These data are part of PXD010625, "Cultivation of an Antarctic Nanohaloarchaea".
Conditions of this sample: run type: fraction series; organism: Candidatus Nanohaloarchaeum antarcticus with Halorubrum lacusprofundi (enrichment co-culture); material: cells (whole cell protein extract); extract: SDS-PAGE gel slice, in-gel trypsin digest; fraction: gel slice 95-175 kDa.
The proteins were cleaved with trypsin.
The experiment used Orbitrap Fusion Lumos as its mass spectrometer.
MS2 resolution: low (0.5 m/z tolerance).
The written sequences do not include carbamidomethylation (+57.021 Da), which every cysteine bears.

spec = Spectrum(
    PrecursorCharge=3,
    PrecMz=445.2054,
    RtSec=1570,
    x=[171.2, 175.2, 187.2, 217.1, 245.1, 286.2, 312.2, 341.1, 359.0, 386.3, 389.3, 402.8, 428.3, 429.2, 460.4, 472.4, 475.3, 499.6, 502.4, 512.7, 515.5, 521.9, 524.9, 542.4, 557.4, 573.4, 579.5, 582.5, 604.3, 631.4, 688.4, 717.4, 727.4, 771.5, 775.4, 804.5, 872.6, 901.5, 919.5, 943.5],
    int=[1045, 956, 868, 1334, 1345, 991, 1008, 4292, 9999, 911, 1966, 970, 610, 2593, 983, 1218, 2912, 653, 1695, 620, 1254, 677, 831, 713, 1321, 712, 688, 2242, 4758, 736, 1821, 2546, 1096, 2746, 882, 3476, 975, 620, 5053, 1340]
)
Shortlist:
- GLDEDSLEYHR, very high, 99%
PTMs: none | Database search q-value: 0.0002
Explained peaks: 171.2 -> b2, 175.2 -> y1, 286.2 -> b3, 312.2 -> y2, 359.0 -> y5 2+, 402.8 -> y6 2+, 460.4 -> y7 2+, 475.3 -> y3, 524.9 -> y8 2+, 573.4 -> y9-H2O 2+, 582.5 -> y9 2+, 604.3 -> y4, 717.4 -> y5, 804.5 -> y6, 901.5 -> y7-H2O, 919.5 -> y7